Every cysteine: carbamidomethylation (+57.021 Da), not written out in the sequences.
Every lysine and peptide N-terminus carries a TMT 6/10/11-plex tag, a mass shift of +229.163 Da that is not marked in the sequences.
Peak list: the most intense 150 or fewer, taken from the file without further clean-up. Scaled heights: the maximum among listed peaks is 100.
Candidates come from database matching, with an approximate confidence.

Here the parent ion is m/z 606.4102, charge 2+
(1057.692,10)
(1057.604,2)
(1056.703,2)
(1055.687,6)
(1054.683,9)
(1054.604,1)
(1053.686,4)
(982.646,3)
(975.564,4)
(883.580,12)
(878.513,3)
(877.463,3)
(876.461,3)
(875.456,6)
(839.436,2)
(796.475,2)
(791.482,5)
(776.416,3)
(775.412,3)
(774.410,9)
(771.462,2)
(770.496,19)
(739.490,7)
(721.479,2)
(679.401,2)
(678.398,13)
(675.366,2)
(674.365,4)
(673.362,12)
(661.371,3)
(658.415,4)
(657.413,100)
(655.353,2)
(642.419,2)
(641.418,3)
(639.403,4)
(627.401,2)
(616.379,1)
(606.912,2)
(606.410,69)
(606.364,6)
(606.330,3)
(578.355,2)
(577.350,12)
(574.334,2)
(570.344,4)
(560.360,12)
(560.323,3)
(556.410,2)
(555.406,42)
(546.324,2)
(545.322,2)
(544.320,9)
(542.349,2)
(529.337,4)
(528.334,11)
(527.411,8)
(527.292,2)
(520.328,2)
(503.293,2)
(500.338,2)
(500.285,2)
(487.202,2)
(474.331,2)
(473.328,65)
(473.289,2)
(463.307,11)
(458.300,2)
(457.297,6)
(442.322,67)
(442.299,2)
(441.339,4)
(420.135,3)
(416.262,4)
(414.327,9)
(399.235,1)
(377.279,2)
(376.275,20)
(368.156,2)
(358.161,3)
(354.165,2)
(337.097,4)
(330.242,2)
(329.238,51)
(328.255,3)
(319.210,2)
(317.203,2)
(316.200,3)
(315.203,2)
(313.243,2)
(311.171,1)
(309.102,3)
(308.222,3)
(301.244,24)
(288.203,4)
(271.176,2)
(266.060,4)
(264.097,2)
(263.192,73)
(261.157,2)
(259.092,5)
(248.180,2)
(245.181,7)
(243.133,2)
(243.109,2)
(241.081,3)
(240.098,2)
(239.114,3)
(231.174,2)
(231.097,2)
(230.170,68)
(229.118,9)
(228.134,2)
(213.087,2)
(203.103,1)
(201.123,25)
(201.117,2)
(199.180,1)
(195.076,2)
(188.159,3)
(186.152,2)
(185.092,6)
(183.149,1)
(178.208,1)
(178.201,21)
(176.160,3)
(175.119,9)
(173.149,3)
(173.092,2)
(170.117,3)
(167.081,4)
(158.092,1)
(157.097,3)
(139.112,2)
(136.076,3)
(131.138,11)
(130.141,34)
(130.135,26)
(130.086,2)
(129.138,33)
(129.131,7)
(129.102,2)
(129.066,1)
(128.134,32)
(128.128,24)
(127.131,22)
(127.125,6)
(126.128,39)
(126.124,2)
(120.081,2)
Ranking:
#1 VIIPSPK, very strong, 99%
Chemical formula: C52[13C]8H104N10[15N]2O13; Monoisotopic mass: 1210.8055 Da; Precursor error: +0.3 ppm; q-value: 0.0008; Organism: Mus musculus; Precursor neutral mass: 1210.806 Da; Residues whose order the peaks leave open: none
Peak identities: 126.124 (reporter ion); 126.128 (reporter ion); 127.125 (reporter ion); 127.131 (reporter ion); 128.128 (reporter ion); 128.134 (reporter ion); 129.131 (reporter ion); 129.138 (reporter ion); 130.135 (reporter ion); 130.141 (reporter ion); 131.138 (reporter ion); 157.097 (internal PS-CO); 167.081 (internal PS-H2O); 185.092 (internal PS); 230.170 (whole tag); 231.174 (whole tag isotope); 301.244 (a_1); 329.238 (b_1); 330.242 (b_1 isotope); 376.275 (y_1); 377.279 (y_1 isotope); 414.327 (a_2); 442.299 (y_6^2+); 442.322 (b_2); 473.328 (y_2); 474.331 (y_2 isotope); 527.411 (a_3); 542.349 (y_3-H2O); 555.406 (b_3); 556.410 (b_3 isotope); 560.360 (y_3); 606.410 (prec^2+); 606.912 (prec^2+ isotope); 639.403 (y_4-H2O); 657.413 (y_4); 658.415 (y_4 isotope); 721.479 (b_5-H2O); 739.490 (b_5); 770.496 (y_5); 883.580 (y_6)

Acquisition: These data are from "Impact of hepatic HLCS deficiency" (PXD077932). The sample under study is from Mus musculus. Experimental condition: run type: fraction series; material: liver; genotype: Hlcs floxed; time: 24 h fasted; tmt mix: eGFP-injected control and iCre-injected Hlcs liver knockout; fraction: 24. Protease used: trypsin. The mass spectrometer used was Orbitrap Fusion Lumos, with HCD as the fragmentation method.